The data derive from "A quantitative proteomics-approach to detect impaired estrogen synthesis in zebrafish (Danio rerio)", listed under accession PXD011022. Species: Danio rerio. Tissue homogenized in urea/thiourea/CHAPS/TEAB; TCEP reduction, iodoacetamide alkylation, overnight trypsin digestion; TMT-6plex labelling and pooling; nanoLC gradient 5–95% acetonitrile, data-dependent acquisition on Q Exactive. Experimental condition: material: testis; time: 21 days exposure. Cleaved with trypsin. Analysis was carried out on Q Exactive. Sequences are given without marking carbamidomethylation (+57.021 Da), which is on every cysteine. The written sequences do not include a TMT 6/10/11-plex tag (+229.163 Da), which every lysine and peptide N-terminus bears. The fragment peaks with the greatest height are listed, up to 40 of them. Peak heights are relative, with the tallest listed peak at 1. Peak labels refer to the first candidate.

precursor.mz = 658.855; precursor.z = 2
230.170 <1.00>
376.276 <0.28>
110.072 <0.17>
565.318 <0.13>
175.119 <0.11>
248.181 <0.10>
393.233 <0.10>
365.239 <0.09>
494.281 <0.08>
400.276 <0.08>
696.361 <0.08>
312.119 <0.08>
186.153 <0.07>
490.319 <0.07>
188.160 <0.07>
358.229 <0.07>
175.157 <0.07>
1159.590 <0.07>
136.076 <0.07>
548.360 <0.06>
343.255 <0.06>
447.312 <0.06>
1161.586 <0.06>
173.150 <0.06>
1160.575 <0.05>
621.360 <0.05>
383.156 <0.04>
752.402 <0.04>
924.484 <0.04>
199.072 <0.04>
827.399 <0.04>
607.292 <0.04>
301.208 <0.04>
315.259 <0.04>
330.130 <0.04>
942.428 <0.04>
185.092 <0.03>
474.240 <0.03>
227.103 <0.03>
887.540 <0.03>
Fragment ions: 376.276 = y1 | 490.319 = y2 | 621.360 = y3 | 752.402 = y4 | 924.484 = y6 | 393.233 = b1 | 494.281 = b2 | 565.318 = b3 | 696.361 = b4 | 827.399 = b5 | 365.239 = a1 | 136.076 = immonium Y | 230.170 = cleaved tag
Rank 1: YTAMMNK
Estimated confidence: 99%
Next best: -
Mods: only the fixed ones
Molecular formula: C52[13C]8H99N11[15N]2O15S2
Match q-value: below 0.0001
From protein: NADH dehydrogenase [ubiquinone] 1 alpha subcomplex subunit 3 (ndufa3, A0A8M1N1B6)
Organism: Danio rerio
Order not shown by the fragments: none